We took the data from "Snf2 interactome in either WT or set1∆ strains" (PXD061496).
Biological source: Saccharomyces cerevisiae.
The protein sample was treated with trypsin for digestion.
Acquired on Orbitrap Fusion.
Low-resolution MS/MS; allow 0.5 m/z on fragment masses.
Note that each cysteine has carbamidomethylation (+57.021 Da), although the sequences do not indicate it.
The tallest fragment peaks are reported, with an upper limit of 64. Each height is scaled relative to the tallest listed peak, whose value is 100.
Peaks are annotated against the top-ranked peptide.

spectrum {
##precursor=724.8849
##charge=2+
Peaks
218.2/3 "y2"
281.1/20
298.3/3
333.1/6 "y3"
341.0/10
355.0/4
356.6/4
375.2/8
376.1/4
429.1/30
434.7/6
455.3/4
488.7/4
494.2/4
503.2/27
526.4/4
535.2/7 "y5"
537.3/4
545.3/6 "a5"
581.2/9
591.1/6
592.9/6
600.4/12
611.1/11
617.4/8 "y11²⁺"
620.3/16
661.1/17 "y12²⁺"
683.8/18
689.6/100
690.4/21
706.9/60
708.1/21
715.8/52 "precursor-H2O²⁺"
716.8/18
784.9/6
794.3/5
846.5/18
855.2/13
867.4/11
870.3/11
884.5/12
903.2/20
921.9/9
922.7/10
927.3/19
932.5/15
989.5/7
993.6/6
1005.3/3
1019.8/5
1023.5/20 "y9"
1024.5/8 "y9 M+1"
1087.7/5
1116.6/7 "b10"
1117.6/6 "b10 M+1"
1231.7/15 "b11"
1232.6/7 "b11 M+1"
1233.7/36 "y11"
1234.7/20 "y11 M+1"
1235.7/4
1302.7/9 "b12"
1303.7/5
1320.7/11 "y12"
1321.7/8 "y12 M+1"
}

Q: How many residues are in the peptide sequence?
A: A total of 13 residues.

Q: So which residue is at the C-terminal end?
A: Lysine, i.e. K.

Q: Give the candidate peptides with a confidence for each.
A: KSPIFEVLSDDAK
Chance of being right: 0.99

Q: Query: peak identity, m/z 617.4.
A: m/z 617.4 is identified as y11²⁺, representing the last 11 residues (PIFEVLSDDAK), charge 2+.

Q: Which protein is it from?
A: Actin-like protein ARP9 (ARP9, Q05123), residues 215 to 227.

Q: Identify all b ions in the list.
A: b10, b11 and b12.

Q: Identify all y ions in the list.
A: y2, y3, y5, y9, y11 and y12.